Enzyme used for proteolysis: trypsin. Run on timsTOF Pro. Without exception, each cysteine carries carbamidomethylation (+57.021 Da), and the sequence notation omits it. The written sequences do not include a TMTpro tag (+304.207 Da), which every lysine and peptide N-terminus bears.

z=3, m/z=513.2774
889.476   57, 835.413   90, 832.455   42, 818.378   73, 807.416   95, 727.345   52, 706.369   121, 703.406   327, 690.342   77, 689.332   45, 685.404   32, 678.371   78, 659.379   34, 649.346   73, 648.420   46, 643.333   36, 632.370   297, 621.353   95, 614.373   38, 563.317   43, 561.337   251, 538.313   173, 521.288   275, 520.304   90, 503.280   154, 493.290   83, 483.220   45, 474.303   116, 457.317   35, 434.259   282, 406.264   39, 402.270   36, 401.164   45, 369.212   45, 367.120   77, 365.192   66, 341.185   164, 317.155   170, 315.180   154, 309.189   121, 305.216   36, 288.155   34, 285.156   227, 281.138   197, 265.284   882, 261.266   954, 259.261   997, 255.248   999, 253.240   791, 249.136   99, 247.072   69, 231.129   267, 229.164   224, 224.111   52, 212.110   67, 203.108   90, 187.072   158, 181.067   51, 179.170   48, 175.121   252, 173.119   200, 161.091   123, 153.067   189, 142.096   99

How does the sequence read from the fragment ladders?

Neutral mass 1536.810 Da (precursor m/z 513.2774, 3+).

y-ion series, C-terminus onward, starting at 19.018 (water plus a proton):
y1 175.121: +156.103 = R
y? 474.303: +299.182 = a gap, perhaps L/I + W
y? 561.337: +87.034 = S
y? 632.370: +71.033 = A
y? 703.406: +71.036 = A
y? 832.455: +129.049 = E
y? 889.476: +57.021 = G
Interval from the last y ion to the full peptide (MH+): 648.34 = an unresolved gap

b ladder from the N-terminus, baseline proton = 1.007:
b1 434.259: +433.252 = E with the terminal +304.21
b2 521.288: +87.029 = S
b3 649.346: +128.058 = Q
b4 706.369: +57.023 = G
b5 835.413: +129.044 = E

Result: ESQGEAAS(299.182 Da)R, incomplete where a mass is shown.

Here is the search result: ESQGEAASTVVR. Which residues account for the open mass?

TVV weighs 299.185, for the gap of 299.182.
The peptide's calculated mass is 1536.807 Da.

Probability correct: 99%
Assigned peaks: 175.12 (y1) | 288.16 (internal-STV) | 305.22 (cleaved tag) | 406.26 (a1) | 434.26 (b1) | 474.30 (y4) | 493.29 (a2) | 503.28 (b2-H2O) | 521.29 (b2) | 561.34 (y5) | 614.37 (y6-H2O) | 621.35 (a3) | 632.37 (y6) | 649.35 (b3) | 678.37 (a4) | 685.40 (y7-H2O) | 689.33 (b4-NH3) | 703.41 (y7) | 706.37 (b4) | 807.42 (a5) | 818.38 (b5-NH3) | 832.46 (y8) | 835.41 (b5) | 889.48 (y9)